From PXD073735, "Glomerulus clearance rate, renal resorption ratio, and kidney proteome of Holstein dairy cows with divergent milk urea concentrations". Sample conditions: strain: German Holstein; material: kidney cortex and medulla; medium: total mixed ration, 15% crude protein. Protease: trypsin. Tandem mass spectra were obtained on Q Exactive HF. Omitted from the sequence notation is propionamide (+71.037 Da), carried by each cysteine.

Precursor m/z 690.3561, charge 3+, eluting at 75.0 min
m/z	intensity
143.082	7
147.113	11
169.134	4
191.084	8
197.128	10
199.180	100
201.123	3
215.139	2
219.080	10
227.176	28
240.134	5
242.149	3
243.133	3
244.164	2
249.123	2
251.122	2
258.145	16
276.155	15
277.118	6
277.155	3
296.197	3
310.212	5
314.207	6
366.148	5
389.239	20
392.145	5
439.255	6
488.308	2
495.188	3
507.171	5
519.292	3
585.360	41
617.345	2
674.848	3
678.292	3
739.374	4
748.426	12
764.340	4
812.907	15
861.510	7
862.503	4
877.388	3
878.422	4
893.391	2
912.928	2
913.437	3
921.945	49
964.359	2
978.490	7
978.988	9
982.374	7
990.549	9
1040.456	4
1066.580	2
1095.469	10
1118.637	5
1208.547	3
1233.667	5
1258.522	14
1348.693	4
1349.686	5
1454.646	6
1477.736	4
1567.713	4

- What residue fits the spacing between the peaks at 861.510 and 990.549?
  The step is 129.039; glutamate (E) has residue mass 129.043 and matches it.

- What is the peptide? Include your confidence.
  1. IISMFEDDKELYPVIEK | 0.99

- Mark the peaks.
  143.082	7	?
147.113	11	y1
169.134	4	int. PV-CO
191.084	8	int. SM-CO
197.128	10	int. PV
199.180	100	a2
201.123	3	int. IS
215.139	2	int. EL-CO
219.080	10	int. SM
227.176	28	b2
240.134	5	?
242.149	3	?
243.133	3	int. EL
244.164	2	?
249.123	2	int. FE-CO
251.122	2	?
258.145	16	y2-H2O
276.155	15	y2
277.118	6	int. FE
277.155	3	int. LY
296.197	3	b3-H2O
310.212	5	int. PVI
314.207	6	b3
366.148	5	int. SMF
389.239	20	y3
392.145	5	int. FED
439.255	6	int. PVIE
488.308	2	y4
495.188	3	int. SMFE
507.171	5	int. FEDD
519.292	3	?
585.360	41	y5
617.345	2	y10²⁺
674.848	3	y11²⁺
678.292	3	?
739.374	4	y12²⁺
748.426	12	y6
764.340	4	?
812.907	15	y13²⁺
861.510	7	y7
862.503	4	?
877.388	3	?
878.422	4	y14²⁺
893.391	2	?
912.928	2	y15-H2O²⁺
913.437	3	y15-NH3²⁺
921.945	49	y15²⁺
964.359	2	?
978.490	7	y16²⁺
978.988	9	y16²⁺+i
982.374	7	?
990.549	9	y8
1040.456	4	?
1066.580	2	?
1095.469	10	?
1118.637	5	y9
1208.547	3	b10
1233.667	5	y10
1258.522	14	?
1348.693	4	y11
1349.686	5	y11+i
1454.646	6	?
1477.736	4	y12
1567.713	4	?

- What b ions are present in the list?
  b2, b3 and b10.